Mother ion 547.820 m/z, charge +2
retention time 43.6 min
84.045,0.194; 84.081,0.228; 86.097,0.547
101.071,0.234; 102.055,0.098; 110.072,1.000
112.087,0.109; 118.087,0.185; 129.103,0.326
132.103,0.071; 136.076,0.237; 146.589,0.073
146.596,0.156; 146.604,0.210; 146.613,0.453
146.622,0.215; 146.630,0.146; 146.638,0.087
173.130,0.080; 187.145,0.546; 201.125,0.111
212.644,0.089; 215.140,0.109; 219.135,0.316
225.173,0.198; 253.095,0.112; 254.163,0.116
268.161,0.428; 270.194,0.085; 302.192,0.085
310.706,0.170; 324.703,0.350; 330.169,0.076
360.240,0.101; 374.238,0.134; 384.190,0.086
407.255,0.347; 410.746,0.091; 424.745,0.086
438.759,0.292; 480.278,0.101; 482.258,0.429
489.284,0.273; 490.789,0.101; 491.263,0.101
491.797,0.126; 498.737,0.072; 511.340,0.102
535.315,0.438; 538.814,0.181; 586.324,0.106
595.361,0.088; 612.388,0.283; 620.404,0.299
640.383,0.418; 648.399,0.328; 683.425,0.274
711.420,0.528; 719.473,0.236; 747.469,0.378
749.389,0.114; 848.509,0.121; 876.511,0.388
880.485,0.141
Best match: RLHQLVETV
Chance of being right: 0.99
Modifications: none | Molecular formula: C48H83N15O14 | Monoisotopic mass: 1093.6244 Da | Intensity explained: 50% | Backbone bonds with an ion: 7 of 8 | Protein: Rap guanine nucleotide exchange factor-like 1 (RAPGEFL1, Q9UHV5) | Protein positions: 267-275 | Protein's organism: Homo sapiens | Observed mass: 1093.625 Da
What each peak is:
84.045 immonium E-H2O
86.097 immonium L/I
101.071 immonium Q
102.055 immonium E
110.072 immonium H
112.087 immonium R-NH3
118.087 y1
201.125 y2-H2O
219.135 y2
268.161 b4++
270.194 b2
324.703 b5++
330.169 y3-H2O
374.238 b6++
407.255 b3
438.759 b7++
480.278 b8-H2O++
489.284 b8++
535.315 b4
538.814 p-H2O++
620.404 a5
648.399 b5
719.473 a6
747.469 b6
876.511 b7

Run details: The biological source of the sample is Homo sapiens. The sample: run type: fraction series; strain: SK-N-MC expressing HLA-A*02:01; material: cells; health: Ewing sarcoma; treatment: interferon gamma; dose: 100 IU/mL; time: 24 h; extract: HLA class I peptides (bb7.2 immunoprecipitation); fraction: 7. Enzyme: none (no digestion step). Acquisition details: instrument Orbitrap Fusion, fragmentation HCD.